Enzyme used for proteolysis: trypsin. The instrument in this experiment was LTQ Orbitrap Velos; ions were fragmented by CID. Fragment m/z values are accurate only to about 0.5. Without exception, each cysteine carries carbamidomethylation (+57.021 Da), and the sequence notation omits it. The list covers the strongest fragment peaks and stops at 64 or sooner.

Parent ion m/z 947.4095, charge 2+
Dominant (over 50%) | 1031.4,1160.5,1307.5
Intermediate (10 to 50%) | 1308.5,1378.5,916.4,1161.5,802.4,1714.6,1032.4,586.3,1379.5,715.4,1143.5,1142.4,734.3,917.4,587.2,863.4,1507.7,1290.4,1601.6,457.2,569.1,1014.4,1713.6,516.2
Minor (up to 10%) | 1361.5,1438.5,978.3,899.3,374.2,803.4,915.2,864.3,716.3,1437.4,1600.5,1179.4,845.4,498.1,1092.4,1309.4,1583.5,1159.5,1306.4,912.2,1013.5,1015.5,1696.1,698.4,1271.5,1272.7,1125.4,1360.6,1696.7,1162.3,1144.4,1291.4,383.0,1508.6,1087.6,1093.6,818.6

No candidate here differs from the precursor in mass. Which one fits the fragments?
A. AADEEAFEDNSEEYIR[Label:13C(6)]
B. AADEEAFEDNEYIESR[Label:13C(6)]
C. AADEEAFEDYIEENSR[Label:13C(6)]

A, namely AADEEAFEDNSEEYIR[Label:13C(6)]. Tally of matched b and y ions: 22 for A, 16 for B and 14 for C.

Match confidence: 99%
Peak assignments: 1031.4 -> y_8 | 1160.5 -> y_9 | 1307.5 -> y_10 | 1378.5 -> y_11 | 916.4 -> y_7 | 1161.5 -> y_9 iso1 | 802.4 -> y_6 | 1032.4 -> y_8 iso1 | 586.3 -> y_4 | 1379.5 -> y_11 iso1 | 715.4 -> y_5 | 1143.5 -> y_9-NH3 | 1142.4 -> y_9-H2O | 734.3 -> b_7 | 917.4 -> y_7 iso1 | 587.2 -> b_6 | 863.4 -> b_8 | 1507.7 -> y_12 | 1290.4 -> b_12-H2O | 457.2 -> y_3 | 569.1 -> b_6-H2O | 1014.4 -> y_8-NH3 | 1713.6 -> b_15 | 516.2 -> b_5 | 1361.5 -> y_11-NH3 | 978.3 -> b_9 | 899.3 -> y_7-NH3 | 803.4 -> y_6 iso1 | 864.3 -> b_8 iso1 | 1437.4 -> b_13 | 1600.5 -> b_14 | 1179.4 -> b_11 | 845.4 -> b_8-H2O | 498.1 -> b_5-H2O | 1092.4 -> b_10 | 1583.5 -> b_14-NH3 | 1013.5 -> y_8-H2O | 1015.5 -> y_8-NH3 iso1 | 698.4 -> y_5-NH3 | 1360.6 -> y_11-H2O | 1696.7 -> b_15-NH3 | 1144.4 -> y_9-NH3 iso1 | 1508.6 -> y_12 iso1 | 1093.6 -> b_10 iso1